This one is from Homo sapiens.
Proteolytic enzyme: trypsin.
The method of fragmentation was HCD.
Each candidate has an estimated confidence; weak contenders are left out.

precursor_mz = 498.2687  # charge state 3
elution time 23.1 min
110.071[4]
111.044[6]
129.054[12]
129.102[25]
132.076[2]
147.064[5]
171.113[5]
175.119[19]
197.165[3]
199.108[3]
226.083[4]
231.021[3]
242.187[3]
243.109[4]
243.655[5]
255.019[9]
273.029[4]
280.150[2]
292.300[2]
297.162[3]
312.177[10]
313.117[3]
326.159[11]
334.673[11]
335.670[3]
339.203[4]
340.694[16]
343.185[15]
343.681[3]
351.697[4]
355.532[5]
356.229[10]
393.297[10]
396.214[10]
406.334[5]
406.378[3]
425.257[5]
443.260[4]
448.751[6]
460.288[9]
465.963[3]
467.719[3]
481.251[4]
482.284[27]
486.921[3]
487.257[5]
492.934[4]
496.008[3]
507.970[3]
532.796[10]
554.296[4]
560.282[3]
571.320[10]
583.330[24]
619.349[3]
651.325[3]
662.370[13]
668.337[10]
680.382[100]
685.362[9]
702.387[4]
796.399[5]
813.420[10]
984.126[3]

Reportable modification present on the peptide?
No, none to report.

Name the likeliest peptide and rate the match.
KINSQNQPTGIHR [99%]

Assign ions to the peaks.
680.382 y6, 482.284 y4, 583.330 y5, 175.119 y1, 340.694 y6^2, 343.185 b6^2, 662.370 y6-H2O, 334.673 b6-NH3^2, 571.320 b5, 356.229 b3, 312.177 y2, 668.337 b6-NH3, 396.214 y7-NH3^2, 813.420 b7, 685.362 b6, 425.257 y3, 171.113 int GI, 796.399 b7-NH3, 554.296 b5-NH3, 243.109 int QN, 110.071 H immonium, 339.203 b3-NH3, 443.260 b4, 199.108 int PT, 242.187 b2, 651.325 b12-NH3^2, 560.282 y10-H2O^2

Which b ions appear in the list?
b2, b3, b4, b5, b6 and b7.

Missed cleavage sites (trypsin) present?
After K1; 1 in total.

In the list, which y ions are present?
y1, y2, y3, y4, y5 and y6.